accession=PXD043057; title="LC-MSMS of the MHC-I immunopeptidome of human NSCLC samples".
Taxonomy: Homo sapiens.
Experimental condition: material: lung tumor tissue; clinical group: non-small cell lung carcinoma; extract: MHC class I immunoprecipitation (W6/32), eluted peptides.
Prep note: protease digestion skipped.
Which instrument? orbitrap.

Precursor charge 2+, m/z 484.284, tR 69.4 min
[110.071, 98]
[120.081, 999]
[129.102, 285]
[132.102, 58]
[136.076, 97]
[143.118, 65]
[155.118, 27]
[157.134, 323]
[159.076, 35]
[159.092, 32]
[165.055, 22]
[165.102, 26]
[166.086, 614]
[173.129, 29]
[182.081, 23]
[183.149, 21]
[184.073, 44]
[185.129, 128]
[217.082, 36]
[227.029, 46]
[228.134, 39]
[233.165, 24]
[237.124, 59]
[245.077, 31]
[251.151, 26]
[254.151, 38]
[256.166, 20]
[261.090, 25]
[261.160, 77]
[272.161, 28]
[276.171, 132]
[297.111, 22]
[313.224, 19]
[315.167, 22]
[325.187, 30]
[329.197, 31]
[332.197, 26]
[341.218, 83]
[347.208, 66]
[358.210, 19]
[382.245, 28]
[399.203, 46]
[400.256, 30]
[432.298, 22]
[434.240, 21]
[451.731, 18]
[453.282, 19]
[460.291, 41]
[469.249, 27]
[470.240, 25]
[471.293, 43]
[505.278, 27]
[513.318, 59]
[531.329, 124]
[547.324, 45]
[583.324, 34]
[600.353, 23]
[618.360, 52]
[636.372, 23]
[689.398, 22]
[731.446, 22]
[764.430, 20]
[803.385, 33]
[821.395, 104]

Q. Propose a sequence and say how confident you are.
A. ALFKAISAF, 0.98

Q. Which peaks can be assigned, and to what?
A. 166.09 is y1+ | 237.12 is y2+ | 636.37 is y6+ | 185.13 is b2+ | 332.20 is b3+ | 460.29 is b4+ | 531.33 is b5+ | 731.45 is b7+ | 618.36 is y6-H2O+ | 513.32 is b5-H2O+ | 157.13 is a2+ | 432.30 is a4+ | 159.08 is internal SA | 233.17 is internal LF-CO | 254.15 is internal AIS-H2O | 261.16 is internal LF | 272.16 is internal AIS | 276.17 is internal FK | 313.22 is internal KAI | 347.21 is internal FKA | 400.26 is internal KAIS | 120.08 is immonium F

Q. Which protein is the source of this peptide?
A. Cas scaffolding protein family member 4 (CASS4, Q9NQ75), residues 682 to 690.